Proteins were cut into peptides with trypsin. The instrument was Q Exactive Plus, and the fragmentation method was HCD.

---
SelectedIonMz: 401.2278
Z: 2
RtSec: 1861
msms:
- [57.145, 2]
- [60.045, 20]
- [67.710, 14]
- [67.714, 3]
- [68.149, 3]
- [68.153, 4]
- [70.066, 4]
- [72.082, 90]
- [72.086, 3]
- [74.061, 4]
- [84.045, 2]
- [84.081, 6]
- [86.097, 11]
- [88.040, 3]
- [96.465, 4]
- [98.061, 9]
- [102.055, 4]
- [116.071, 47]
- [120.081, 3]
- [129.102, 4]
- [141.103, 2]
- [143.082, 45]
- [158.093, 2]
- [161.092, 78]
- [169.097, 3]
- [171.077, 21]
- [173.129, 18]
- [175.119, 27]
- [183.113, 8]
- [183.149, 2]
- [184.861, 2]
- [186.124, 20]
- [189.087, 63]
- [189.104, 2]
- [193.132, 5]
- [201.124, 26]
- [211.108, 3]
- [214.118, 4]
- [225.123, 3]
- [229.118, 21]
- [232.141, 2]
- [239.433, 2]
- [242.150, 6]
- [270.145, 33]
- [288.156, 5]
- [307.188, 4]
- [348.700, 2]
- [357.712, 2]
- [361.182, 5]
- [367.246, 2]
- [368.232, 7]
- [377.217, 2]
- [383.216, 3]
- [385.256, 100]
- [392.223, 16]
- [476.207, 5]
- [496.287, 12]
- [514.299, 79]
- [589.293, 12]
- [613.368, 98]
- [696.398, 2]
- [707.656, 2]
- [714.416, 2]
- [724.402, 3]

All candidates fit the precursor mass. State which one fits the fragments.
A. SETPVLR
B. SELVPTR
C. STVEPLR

Select C (STVEPLR).

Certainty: 98%
Ions assigned: 60.05 (a1+) | 70.07 (imm(P)) | 72.08 (imm(V)) | 74.06 (imm(T)) | 84.05 (imm(E-H2O)) | 86.10 (imm(L/I)) | 102.06 (imm(E)) | 158.09 (y1-NH3+) | 161.09 (a2+) | 171.08 (b2-H2O+) | 173.13 (internal-TV-CO) | 175.12 (y1+) | 183.11 (internal-TV-H2O) | 189.09 (b2+) | 201.12 (internal-TV) | 211.11 (internal-VE-H2O) | 229.12 (internal-VE) | 270.15 (b3-H2O+) | 288.16 (b3+) | 307.19 (y5++) | 357.71 (y6++) | 367.25 (y3-H2O+) | 368.23 (y3-NH3+) | 385.26 (y3+) | 392.22 (precursor-H2O++) | 496.29 (y4-H2O+) | 514.30 (y4+) | 613.37 (y5+) | 696.40 (y6-H2O+) | 714.42 (y6+)